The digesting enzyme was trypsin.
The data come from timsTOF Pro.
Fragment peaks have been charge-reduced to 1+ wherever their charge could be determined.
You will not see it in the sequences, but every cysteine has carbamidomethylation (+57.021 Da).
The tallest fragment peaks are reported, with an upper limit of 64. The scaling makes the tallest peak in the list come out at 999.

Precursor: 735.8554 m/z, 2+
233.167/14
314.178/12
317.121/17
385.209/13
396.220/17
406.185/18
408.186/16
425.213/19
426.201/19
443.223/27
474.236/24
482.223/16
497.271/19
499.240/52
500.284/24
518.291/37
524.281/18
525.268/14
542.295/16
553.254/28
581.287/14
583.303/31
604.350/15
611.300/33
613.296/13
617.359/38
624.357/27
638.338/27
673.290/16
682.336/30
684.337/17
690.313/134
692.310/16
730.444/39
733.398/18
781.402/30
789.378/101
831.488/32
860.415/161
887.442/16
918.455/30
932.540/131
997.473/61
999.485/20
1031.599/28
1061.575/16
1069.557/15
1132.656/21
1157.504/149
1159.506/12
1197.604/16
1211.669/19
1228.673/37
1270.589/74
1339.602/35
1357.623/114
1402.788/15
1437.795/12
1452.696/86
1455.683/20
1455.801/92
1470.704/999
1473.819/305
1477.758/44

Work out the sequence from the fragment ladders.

Precursor m/z = 735.8554, charge = 2+, neutral mass = 1469.696 Da.

y ions, from the C-terminus, starting at water plus a proton (19.018):
y 406.185: +387.167 = a gap, not read here
y 553.254: +147.069 = F
y 690.313: +137.059 = H
y 789.378: +99.065 = V
y 860.415: +71.037 = A
y 997.473: +137.058 = H
y 1157.504: +160.031 = C(+57.02)
y 1270.589: +113.085 = L/I
y 1357.623: +87.034 = S
The whole peptide (MH+) lies 113.08 above the last y ion, matching L/I

b series | from N-terminus | start H+ (1.007):
b 474.236: +473.229 = a gap, not read here
b 611.300: +137.064 = H
b 682.336: +71.036 = A
b 781.402: +99.066 = V
b 918.455: +137.053 = H

Reading, N- to C-terminus: LSLCHAVHF{387.167} (unresolved stretches are given as masses). Mass does not tell L from I, so L stands for either.

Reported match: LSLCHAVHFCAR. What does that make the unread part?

C[Carbamidomethyl]AR weighs 387.169, for the gap of 387.167.
Peptide mass: 1469.702 Da (calculated).

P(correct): 99%
Fragment assignments: y3 406.185, b4 474.236, y8++ 499.240, y4 553.254, a5 583.303, b5 611.300, y5-NH3 673.290, b6 682.336, y5 690.313, b7 781.402, y6 789.378, y7 860.415, b8 918.455, y8 997.473, y9 1157.504, y10 1270.589, y11-H2O 1339.602, y11 1357.623, precursor 1470.704